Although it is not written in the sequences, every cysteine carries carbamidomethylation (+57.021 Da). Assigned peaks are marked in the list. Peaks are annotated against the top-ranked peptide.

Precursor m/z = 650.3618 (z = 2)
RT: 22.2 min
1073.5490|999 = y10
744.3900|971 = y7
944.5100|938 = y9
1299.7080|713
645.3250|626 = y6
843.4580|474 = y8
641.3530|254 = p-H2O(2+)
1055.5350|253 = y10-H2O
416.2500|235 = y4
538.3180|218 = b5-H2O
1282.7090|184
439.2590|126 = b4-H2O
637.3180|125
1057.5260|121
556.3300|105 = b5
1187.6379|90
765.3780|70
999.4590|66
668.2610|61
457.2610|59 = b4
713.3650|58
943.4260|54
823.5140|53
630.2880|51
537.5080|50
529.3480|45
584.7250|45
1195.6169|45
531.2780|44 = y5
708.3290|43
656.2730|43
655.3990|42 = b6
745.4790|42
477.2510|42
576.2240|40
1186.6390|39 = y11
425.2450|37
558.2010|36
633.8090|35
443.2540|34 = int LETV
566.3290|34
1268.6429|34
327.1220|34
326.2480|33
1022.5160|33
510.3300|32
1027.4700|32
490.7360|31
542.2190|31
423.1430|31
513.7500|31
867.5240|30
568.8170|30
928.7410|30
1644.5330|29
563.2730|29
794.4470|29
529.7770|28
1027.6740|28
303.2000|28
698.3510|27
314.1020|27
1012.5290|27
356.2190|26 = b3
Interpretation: LLETVVNDPATK (prob. 0.99)
Modified residues: none
Elemental formula: C57H98N14O20
Mass error: +0.7 ppm
Stretches of unproven order: P9-K12

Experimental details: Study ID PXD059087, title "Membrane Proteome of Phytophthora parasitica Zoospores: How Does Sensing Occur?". Origin (species): Phytophthora nicotianae. Sample conditions: material: zoospore cell body membrane fraction; time: zoospore stage; medium: V8 liquid medium, then 2% water agar for 7 days, zoospores released in water; extract: membrane-enriched (Mem-PER), SDS-PAGE gel band in-gel tryptic digest. Proteolysis was carried out with trypsin. Which instrument? timsTOF Pro.